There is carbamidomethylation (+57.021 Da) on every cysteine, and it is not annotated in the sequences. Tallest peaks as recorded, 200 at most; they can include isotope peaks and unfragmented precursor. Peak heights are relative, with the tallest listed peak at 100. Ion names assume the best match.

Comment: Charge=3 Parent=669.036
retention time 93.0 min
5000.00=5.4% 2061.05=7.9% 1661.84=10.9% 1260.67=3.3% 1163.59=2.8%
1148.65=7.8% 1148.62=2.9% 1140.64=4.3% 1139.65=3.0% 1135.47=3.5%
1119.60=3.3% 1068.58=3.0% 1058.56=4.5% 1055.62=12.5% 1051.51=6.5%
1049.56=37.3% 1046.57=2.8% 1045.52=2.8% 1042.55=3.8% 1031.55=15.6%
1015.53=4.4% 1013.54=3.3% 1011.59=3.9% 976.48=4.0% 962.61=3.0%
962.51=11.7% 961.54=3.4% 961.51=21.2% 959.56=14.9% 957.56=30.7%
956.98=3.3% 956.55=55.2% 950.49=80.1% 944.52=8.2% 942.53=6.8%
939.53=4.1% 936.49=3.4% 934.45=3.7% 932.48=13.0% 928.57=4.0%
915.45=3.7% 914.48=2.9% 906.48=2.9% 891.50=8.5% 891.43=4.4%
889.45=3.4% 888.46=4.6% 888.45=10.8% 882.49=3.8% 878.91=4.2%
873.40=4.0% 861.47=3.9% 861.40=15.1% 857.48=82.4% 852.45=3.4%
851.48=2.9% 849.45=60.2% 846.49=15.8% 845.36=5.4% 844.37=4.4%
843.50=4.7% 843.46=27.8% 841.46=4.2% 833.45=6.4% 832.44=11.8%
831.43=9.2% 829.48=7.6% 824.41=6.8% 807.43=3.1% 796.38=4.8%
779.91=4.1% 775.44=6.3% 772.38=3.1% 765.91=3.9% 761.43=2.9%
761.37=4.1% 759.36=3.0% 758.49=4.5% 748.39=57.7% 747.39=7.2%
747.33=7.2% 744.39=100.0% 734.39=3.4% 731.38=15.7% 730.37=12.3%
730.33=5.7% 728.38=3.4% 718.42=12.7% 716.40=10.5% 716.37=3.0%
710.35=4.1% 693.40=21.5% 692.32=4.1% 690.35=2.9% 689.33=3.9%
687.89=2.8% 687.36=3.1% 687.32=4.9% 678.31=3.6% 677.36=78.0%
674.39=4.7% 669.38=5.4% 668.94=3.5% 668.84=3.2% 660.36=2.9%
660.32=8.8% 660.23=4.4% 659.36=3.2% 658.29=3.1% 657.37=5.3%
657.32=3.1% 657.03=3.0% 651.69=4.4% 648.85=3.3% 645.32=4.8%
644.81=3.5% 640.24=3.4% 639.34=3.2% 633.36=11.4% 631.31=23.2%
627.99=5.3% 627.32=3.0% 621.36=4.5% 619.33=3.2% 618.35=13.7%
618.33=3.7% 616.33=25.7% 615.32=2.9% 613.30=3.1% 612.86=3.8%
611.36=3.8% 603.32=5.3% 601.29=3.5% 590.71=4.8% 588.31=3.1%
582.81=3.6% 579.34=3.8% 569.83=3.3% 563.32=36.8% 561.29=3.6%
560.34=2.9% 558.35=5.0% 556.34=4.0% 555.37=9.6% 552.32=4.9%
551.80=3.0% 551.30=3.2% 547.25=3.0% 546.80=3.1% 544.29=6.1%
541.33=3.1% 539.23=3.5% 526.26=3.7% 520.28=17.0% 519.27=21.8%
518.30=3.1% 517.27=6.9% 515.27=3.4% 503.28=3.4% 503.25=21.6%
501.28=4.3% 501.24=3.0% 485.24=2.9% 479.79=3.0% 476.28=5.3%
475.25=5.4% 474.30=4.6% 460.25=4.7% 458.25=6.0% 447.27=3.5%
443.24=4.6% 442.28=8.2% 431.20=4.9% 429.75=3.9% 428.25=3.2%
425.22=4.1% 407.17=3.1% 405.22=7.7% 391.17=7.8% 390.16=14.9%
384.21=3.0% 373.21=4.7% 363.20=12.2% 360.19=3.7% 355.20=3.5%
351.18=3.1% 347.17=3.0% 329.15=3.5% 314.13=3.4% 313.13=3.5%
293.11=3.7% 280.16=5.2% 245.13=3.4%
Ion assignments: {"293.11": "internal-EY", "363.20": "y3", "373.21": "internal-VTTA", "425.22": "y8++", "475.25": "a4", "476.28": "y4", "485.24": "b4-H2O", "503.25": "b4", "563.32": "y5", "616.33": "b5", "631.31": "internal-PEYLQ", "659.36": "y6-H2O", "677.36": "y6", "716.40": "a6", "731.38": "y7-NH3", "744.39": "b6", "748.39": "y7", "829.48": "a7", "831.43": "y8-H2O", "833.45": "y15++", "849.45": "y8", "857.48": "b7", "932.48": "y9-H2O", "939.53": "b8-NH3", "950.49": "y9", "956.55": "b8", "957.56": "b8 M+1", "1031.55": "y10-H2O", "1049.56": "y10", "1055.62": "b9", "1148.62": "y11"}
Proposed sequence: IPEYLQIVVTTANSLSTR
Confidence in the match: 99%
Elemental formula: C89H149N23O29 | Intensity explained: 49% | Bond coverage: 13 of 17

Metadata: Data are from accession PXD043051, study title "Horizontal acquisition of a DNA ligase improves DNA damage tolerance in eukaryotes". Organism: Adineta vaga. For digestion, trypsin was used. Spectra from timsTOF Pro.